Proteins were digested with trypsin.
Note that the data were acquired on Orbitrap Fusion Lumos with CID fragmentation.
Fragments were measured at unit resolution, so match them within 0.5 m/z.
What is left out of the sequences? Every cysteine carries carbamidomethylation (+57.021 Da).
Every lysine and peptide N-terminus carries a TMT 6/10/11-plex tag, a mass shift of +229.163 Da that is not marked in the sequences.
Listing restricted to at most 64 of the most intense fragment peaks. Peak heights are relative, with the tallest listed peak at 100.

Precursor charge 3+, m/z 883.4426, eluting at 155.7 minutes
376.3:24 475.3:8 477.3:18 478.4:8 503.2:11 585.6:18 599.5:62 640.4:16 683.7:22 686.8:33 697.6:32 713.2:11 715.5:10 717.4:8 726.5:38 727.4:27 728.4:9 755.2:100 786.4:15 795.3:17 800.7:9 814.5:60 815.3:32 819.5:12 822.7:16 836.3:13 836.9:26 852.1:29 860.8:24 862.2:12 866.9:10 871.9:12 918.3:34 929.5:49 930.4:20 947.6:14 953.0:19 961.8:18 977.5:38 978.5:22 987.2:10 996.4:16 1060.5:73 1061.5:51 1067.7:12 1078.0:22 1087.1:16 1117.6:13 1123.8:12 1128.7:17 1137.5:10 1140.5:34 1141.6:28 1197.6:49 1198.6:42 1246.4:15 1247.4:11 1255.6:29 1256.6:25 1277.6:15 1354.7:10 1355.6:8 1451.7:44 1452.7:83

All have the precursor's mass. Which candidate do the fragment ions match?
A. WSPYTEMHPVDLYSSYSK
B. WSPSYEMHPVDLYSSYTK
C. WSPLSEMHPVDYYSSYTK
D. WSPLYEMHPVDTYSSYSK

Choice C, WSPLSEMHPVDYYSSYTK. The b and y ion matches total 6 for A, 12 for B, 26 for C and 6 for D.

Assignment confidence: 99%
Labelled peaks:
376.3: y1
477.3: y2
640.4: y3
727.4: y4
814.5: y5
977.5: y6
1140.5: y7
1255.6: y8
1354.7: y9
1451.7: y10
726.5: y10(2+)
795.3: y11(2+)
860.8: y12(2+)
683.7: y15(3+)
503.2: b2
929.5: b6
1060.5: b7
1197.6: b8
599.5: b8(2+)
697.6: b10(2+)
755.2: b11(2+)
836.3: b12(2+)
918.3: b13(2+)
961.8: b14(2+)
1137.5: b17(2+)
717.4: y10-H2O(2+)
475.3: a2
728.4: y4+i
815.3: y5+i
930.4: b6+i
978.5: y6+i
1061.5: b7+i
1141.6: y7+i
1198.6: b8+i
1256.6: y8+i
1355.6: y9+i